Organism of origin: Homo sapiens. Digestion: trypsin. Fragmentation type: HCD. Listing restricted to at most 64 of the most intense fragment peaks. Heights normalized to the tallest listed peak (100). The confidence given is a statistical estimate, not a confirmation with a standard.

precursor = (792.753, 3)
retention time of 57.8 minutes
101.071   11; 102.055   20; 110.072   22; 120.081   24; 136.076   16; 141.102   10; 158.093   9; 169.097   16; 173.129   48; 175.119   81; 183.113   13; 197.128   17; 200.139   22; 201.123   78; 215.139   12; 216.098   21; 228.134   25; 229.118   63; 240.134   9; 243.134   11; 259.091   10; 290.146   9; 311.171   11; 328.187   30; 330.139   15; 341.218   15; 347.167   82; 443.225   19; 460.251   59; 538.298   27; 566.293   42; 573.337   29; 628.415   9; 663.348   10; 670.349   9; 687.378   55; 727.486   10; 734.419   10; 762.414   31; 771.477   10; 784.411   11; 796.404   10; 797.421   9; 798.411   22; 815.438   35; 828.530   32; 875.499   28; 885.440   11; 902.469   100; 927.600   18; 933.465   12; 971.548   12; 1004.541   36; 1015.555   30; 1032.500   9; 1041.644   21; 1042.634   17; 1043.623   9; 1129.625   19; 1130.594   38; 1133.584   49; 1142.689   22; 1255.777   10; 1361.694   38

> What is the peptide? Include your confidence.
SLLDHPVLEELDLSQNLIGDR (99%)

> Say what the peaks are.
immonium Q (101.07); immonium E (102.06); immonium H (110.07); y1-NH3 (158.09); a2 (173.13); y1 (175.12); b2-H2O (183.11); internal PV (197.13); internal NL-CO (200.14); b2 (201.12); internal LE-CO (215.14); internal SQ (216.10); internal NL (228.13); internal LD (229.12); internal LE (243.13); internal EE (259.09); y2 (290.15); y3-NH3 (330.14); internal NLI (341.22); y3 (347.17); y4-NH3 (443.23); y4 (460.25); a5 (538.30); b5 (566.29); y5 (573.34); b6 (663.35); y6-NH3 (670.35); y6 (687.38); a7 (734.42); b7 (762.41); y7-H2O (797.42); y7-NH3 (798.41); y7 (815.44); b8 (875.50); y8-NH3 (885.44); y8 (902.47); b9 (1004.54); y9 (1015.56); b10 (1133.58); b12 (1361.69)

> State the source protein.
Dynein regulatory complex subunit 5 (TCTE1, Q5JU00), residues 302 to 322.

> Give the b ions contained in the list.
b2, b5, b6, b7, b8, b9, b10 and b12.

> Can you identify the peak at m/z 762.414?
Ion b7 is the peak at m/z 762.414: the first 7 residues (SLLDHPV), charge 1+.